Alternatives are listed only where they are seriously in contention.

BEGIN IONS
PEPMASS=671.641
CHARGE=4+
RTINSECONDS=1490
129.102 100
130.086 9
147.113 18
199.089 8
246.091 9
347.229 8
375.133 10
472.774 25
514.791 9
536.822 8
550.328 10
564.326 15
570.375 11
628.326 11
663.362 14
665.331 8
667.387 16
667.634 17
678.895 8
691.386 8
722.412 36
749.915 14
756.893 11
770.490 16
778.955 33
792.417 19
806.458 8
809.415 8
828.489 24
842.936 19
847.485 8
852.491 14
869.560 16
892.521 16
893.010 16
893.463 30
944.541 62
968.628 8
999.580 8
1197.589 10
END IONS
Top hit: KGESGKVTLQVISNGLKPAQTTVTVK
How sure: almost certain
Also possible: none
Molecular formula: C117H207N33O38
Monoisotopic mass: 2682.5280 Da
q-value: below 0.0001
From protein: Glycoside hydrolase family 2 sugar binding (Amuc_0290, B2UMS6)
Position in protein: 961-986
Species: Akkermansia muciniphila
Order taken from the database: G2-V7, T8-L9, N14-G15, A19-V23, T24-V25
Ion assignments:
y1	147.11
y3	347.23
y8	847.49
y9	944.54
y9++	472.77
y10++	536.82
y13++	678.90
y14++	722.41
y15++	778.96
y16++	828.49
y17++	892.52
y19++	999.58
y25+++	852.49
b10++	514.79
b11++	564.33
b15++	749.92
b16++	806.46
y1-H2O	129.10
y1-NH3	130.09
parent-NH3++++	667.39
parent-NH3++++ isotope	667.63

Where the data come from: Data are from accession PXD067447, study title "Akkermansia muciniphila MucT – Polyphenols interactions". The sample was taken from Akkermansia muciniphila ATCC BAA-835. Recorded for this sample: strain: MucT (ATCC BAA-835); material: cells; medium: basal medium; treatment: vehicle control; time: 21 h. Proteolysis: trypsin. Fragmentation was carried out by HCD, with Orbitrap Exploris 480 as the instrument.